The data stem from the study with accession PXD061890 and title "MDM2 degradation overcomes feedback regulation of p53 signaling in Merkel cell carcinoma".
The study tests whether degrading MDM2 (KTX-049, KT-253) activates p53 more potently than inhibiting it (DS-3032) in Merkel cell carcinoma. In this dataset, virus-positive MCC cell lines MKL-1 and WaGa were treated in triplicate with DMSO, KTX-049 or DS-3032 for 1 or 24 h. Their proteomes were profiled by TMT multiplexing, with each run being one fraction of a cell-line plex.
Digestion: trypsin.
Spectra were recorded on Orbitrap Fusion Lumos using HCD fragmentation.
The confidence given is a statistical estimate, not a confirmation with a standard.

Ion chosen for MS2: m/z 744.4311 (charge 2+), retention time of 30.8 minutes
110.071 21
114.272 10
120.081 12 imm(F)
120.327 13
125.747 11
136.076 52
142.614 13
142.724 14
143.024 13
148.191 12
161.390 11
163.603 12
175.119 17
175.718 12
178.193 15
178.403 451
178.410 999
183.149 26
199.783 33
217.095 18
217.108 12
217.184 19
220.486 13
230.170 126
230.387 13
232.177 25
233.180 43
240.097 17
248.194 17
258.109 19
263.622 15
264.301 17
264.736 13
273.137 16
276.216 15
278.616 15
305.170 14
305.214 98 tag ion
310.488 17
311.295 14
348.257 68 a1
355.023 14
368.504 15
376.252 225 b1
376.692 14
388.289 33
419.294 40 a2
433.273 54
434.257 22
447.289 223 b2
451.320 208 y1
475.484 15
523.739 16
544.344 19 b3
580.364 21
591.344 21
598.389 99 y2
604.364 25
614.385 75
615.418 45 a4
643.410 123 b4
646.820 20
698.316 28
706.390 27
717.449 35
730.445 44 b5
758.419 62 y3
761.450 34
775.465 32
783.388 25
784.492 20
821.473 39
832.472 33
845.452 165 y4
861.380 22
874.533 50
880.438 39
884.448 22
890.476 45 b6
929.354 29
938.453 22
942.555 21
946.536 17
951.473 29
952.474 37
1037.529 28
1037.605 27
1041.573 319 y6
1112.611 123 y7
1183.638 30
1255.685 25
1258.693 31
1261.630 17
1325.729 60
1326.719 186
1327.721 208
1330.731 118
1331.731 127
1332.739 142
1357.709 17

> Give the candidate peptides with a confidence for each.
[TMTpro]-AAPVSC[Carbamidomethyl]FK[TMTpro]
Certainty: almost certain
Another precursor seems to contribute: [TMTpro]-SQALAVYK[TMTpro], 2+, precursor 744.46. Ions: b3 591.344, y2 614.385, b5 775.465, y4 784.492, b6 874.533